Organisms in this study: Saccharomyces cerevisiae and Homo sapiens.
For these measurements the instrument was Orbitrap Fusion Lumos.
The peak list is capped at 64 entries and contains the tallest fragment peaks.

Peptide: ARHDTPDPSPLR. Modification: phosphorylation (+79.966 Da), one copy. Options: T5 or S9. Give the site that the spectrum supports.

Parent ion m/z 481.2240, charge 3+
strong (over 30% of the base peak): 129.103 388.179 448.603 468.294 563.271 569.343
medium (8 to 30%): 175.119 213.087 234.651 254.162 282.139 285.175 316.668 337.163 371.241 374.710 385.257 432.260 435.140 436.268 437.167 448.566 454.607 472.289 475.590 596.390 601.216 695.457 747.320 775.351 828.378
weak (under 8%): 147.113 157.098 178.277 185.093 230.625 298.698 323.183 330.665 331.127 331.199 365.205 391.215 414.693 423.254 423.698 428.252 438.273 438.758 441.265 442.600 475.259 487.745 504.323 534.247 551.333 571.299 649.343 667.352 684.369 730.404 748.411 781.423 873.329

Compatible with b(7)^2+ at 437.167, y(4) at 472.289 and y(5) at 569.343: T5. Not compatible: S9. ARHDT(+79.97)PDPSPLR, modified at T5.

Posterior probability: 99%
Fragment assignments:
175.119 y(1)
282.139 b(5)-H3PO4^2+
285.175 y(5)^2+
330.665 b(6)-H3PO4^2+
331.127 b(5)^2+
365.205 b(3)
385.257 y(3)
388.179 b(7)-H3PO4^2+
391.215 y(7)^2+
437.167 b(7)^2+
448.566 parent-H3PO4^3+
472.289 y(4)
551.333 y(5)-H2O
563.271 b(5)-H3PO4
569.343 y(5)
684.369 y(6)
775.351 b(7)-H3PO4
781.423 y(7)
873.329 b(7)